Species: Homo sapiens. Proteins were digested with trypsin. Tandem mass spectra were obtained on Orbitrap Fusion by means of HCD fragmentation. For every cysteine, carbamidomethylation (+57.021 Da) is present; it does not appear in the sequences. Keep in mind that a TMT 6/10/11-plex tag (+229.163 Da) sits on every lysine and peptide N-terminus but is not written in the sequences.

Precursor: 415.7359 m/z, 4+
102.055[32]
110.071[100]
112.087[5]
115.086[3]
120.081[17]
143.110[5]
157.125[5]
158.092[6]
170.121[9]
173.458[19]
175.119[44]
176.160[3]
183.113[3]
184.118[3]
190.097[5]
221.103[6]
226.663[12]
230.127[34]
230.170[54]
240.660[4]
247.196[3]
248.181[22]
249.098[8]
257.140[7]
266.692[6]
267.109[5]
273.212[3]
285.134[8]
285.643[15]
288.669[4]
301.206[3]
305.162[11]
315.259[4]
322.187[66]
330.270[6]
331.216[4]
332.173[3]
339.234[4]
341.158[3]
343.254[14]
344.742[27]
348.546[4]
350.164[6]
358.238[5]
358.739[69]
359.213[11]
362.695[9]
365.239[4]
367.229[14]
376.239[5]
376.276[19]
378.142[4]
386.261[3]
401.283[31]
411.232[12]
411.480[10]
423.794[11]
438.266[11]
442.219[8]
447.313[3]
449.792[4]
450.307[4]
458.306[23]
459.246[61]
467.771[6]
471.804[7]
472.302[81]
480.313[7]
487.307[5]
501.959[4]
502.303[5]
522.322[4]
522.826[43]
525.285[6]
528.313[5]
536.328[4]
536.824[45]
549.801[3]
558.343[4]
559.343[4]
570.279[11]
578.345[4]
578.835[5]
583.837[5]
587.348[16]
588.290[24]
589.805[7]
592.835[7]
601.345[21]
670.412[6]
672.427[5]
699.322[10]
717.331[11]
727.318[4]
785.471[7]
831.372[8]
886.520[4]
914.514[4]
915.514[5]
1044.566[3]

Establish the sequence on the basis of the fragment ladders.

Precursor neutral mass is 1658.914 Da (m/z 415.7359, charge state 4+).

The y series goes from the C-terminus, and its starting value is water plus a proton (19.018):
y1 175.119: +156.101 = R
y2 322.187: +147.068 = F
y3 459.246: +137.059 = H
y4 588.290: +129.044 = E
y5 717.331: +129.041 = E
y6 831.372: +114.041 = N
How far from the last y ion to MH+? 828.55 = residues left unassigned

From these steps alone: <gap 828.55>NEEHFR.

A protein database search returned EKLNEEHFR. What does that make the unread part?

[TMT6plex]-EK[TMT6plex]L accounts for the 828.55 gap (calc. 828.547).
Total: 1658.915 Da calculated, 1658.914 Da from the precursor.

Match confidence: firm
Peak assignments:
102.06 immonium E
110.07 immonium H
112.09 immonium R-NH3
120.08 immonium F
158.09 y1-NH3
175.12 y1
230.13 y3(2+)
230.17 intact tag
249.10 int EH-H2O
257.14 int HF-CO
267.11 int EH
285.13 int HF
285.64 y4-H2O(2+)
305.16 y2-NH3
322.19 y2
331.22 a1
350.16 y5-H2O(2+)
358.74 b2(2+)
359.21 b1
411.23 prec-H2O(4+)
411.48 prec-NH3(4+)
442.22 y3-NH3
459.25 y3
472.30 b4(2+)
528.31 b5-NH3(2+)
536.82 b5(2+)
570.28 y4-H2O
588.29 y4
592.84 b6-NH3(2+)
601.35 b6(2+)
699.32 y5-H2O
717.33 y5
831.37 y6